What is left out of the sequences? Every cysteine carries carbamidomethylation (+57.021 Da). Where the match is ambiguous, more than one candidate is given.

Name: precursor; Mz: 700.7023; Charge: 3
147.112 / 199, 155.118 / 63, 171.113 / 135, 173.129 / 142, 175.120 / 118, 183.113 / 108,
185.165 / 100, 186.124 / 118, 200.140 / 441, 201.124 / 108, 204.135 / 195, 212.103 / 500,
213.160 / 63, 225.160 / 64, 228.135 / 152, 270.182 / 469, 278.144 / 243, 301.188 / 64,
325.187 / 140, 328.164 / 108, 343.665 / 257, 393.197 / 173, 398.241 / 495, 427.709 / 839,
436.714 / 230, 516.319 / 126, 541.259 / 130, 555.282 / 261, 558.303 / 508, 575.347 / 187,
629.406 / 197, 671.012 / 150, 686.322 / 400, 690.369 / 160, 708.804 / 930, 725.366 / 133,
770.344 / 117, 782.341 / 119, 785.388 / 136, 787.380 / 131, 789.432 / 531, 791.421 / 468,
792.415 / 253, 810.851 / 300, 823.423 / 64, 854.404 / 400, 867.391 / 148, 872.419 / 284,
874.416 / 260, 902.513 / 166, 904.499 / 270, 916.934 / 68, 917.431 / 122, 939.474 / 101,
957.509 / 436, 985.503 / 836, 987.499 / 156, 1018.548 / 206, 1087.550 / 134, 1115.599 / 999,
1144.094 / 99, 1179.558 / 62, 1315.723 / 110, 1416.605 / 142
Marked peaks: 147.112 y1 +K | 575.347 y5 | 690.369 y6 +D | 791.421 y7 +T | 904.499 y8 +I | 1018.548 y9 +N | 1115.599 y10 +P | 558.303 y10 2+ | 1315.723 y12 +SL | 555.282 b4 | 278.144 b4 2+ | 686.322 b5 +M | 343.665 b5 2+ | 785.388 b6 +V | 393.197 b6 2+ | 872.419 b7 +S | 436.714 b7 2+ | 985.503 b8 +L | 854.404 b7-H2O | 427.709 b7-H2O 2+ | 1179.558 b10-NH3 | 957.509 a8 | 173.129 int. SL-CO | 183.113 int. SL-H2O | 185.165 int. VI-CO | 200.140 int. NI-CO | 201.124 int. SL | 212.103 int. PN | 213.160 int. VI | 228.135 int. NI | 325.187 int. LPN
Rank 1: RHNFMVSLPNITDSVIEK (very high)
Modifications: none; Elemental formula: C92H150N26O28S; Theoretical neutral mass: 2099.0834 Da; Precursor mass error: +0.8 ppm; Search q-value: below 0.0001; Protein: Interferon-inducible GTPase 1 (Iigp1, Q9QZ85); Species: Mus musculus; Observed mass: 2099.085 Da; Order taken from the database: R1-F4, S14-E17

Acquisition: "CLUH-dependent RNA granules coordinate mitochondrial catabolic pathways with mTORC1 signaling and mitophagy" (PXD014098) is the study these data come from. In terms of species, the sample is from Mus musculus. Proteins extracted in 4% SDS, acetone precipitated, reduced/alkylated, LysC/trypsin digested, SDB-RPS StageTip desalted; Easy nLC 1000 with 50 cm C18 column, 240 min gradient, Q Exactive Plus DDA top10 HCD; MaxQuant LFQ. Cleaved with trypsin. The fragmentation method was HCD.